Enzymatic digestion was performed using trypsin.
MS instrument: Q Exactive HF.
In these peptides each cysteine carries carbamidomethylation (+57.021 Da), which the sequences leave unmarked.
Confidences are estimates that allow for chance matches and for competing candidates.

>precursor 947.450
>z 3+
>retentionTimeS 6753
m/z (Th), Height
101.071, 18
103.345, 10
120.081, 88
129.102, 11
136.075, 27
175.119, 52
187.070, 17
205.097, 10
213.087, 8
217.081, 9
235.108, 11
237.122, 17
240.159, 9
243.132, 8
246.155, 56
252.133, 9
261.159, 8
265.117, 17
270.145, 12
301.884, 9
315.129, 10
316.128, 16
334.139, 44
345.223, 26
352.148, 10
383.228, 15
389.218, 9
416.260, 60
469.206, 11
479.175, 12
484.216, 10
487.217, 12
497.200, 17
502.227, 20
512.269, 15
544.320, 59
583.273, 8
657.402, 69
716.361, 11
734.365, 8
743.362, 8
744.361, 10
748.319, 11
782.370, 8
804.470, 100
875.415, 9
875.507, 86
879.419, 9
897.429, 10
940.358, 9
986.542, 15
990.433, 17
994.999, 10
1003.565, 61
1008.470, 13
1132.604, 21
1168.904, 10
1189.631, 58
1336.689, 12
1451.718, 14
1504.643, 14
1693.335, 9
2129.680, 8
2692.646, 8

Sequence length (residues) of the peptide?
Residues: 25.

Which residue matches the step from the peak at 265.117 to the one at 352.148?
Observed difference: 87.031. Matching residue: serine (S). Residue mass: 87.032.

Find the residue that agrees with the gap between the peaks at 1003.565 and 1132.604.
A gap of 129.039 fits glutamate (E), residue mass 129.043.

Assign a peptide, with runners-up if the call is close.
YTSYPTALEFSEDFGEQAFLQAVAR (confidence 99%)

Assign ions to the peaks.
imm Q 101.071, imm F 120.081, imm Y 136.075, y1 175.119, int GE 187.070, int FG 205.097, int SE 217.081, int FS 235.108, a2 237.122, int LE 243.132, y2 246.155, int PTA-H2O 252.133, int FL 261.159, b2 265.117, int PTA 270.145, int GEQ 315.129, b3-H2O 334.139, y3 345.223, b3 352.148, int PTAL 383.228, int FLQ 389.218, y4 416.260, int FSED 479.175, b4-H2O 497.200, int PTALE 512.269, y5 544.320, y6 657.402, y14-NH3++ 782.370, y7 804.470, y8 875.507, b8-H2O 879.419, b8 897.429, y9-NH3 986.542, y9 1003.565, b9-H2O 1008.470, y10 1132.604, y11 1189.631, y12 1336.689, y13 1451.718, b13 1504.643

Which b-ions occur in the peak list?
b2, b3, b8 and b13.

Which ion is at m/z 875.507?
The ion y8 accounts for m/z 875.507: the last 8 residues (AFLQAVAR), charge 1+.